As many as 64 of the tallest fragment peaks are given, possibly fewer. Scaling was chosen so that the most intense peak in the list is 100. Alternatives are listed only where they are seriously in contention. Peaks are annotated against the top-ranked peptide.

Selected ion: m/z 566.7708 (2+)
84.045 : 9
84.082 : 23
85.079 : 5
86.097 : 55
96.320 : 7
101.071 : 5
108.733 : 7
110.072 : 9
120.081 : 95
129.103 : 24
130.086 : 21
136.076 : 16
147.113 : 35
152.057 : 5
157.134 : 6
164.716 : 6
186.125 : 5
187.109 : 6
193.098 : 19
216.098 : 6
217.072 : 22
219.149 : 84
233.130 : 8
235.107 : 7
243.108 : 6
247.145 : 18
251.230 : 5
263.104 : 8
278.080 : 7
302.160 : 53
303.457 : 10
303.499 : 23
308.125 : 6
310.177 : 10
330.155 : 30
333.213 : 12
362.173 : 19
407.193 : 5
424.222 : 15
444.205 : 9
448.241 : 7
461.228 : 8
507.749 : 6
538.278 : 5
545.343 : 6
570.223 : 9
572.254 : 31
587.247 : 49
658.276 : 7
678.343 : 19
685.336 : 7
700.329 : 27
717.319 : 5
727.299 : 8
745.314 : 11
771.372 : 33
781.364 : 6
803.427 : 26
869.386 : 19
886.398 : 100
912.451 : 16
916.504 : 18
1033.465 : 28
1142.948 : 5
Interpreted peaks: y1 at 147.113; y2 at 310.177; y3 at 424.222; y4 at 587.247; y5 at 700.329; y6 at 771.372; y7 at 886.398; y8 at 1033.465; b2 at 247.145; b3 at 362.173; y1-H2O at 129.103; y1-NH3 at 130.086; y3-NH3 at 407.193; y4-NH3 at 570.223; y7-NH3 at 869.386; a2 at 219.149; int FD-CO at 235.107; int FD at 263.104; int M(diox)N at 278.080; immonium K-NH3 at 84.082; immonium L/I at 86.097; immonium F at 120.081; immonium Y at 136.076
ID: VFDAIM(diox)NYK
Confidence in the match: 90%
Modified residues: dioxidation on M6
Formula: C51H77N11O16S
Calculated monoisotopic mass: 1131.5270 Da
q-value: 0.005
Species: Drosophila melanogaster
Precursor neutral mass: 1131.527 Da
Order taken from the database: none

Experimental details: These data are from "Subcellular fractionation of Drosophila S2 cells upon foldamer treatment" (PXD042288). The biological material was derived from Drosophila melanogaster. Sample conditions: material: cultured cells; medium: Schneider's Drosophila medium; time: 48 h. The digesting enzyme was trypsin. How were the spectra acquired? On Q Exactive HF, using HCD.